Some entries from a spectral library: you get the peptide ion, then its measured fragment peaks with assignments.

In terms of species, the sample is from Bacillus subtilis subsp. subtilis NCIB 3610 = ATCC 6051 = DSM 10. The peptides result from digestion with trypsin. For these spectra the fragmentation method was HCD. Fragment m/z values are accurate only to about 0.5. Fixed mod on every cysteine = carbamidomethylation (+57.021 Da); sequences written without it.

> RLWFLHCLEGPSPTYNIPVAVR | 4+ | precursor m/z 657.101
271.34 21 y5++
278.20 6
327.94 5
345.21 7 y3
410.20 6
427.58 6
444.24 8 y4
476.20 8
493.74 7
507.52 10 b7++
541.24 100 y5
542.22 31 y5 isotope
543.20 5
550.31 5
566.00 4
604.82 7
628.68 18 b9++
639.59 5
648.56 7
652.50 4
654.25 5 y6
696.14 6
705.77 4
716.31 8 b5
717.36 5 b5 isotope
734.87 6
739.93 13 b12-H2O++
740.75 13
749.24 31 b12++
768.39 11 y7
769.44 4 y7 isotope
825.94 6
839.40 33 b14-H2O++ or b14-NH3++
847.97 10 b14++
848.96 7
853.39 6 b6
854.62 5
920.74 4
931.42 4 y8
987.01 31
Estimated confidence: 0.99

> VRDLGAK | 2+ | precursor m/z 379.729
201.09 4 y2-NH3
213.23 6
218.22 18 y2
228.83 8
239.11 14 b2-NH3
248.74 5
256.14 9 b2
257.23 6
274.11 5
275.16 13 y3
289.29 10
292.77 5
299.17 10
300.15 8
354.14 10 b3-NH3
362.02 7
370.44 6
371.16 74
372.00 5
388.20 28 y4
418.26 6
456.29 5 a4
470.21 4
484.16 9 b4
503.19 8 y5
513.21 11
517.19 26
518.05 4
524.29 6 b5-NH3
540.47 4
541.25 61 b5
542.19 10 b5 isotope
584.23 100
585.23 17
612.28 82 b6
613.25 17 b6 isotope
629.24 9
630.27 46
631.28 9
642.28 7 y6-NH3
Estimated confidence: 0.99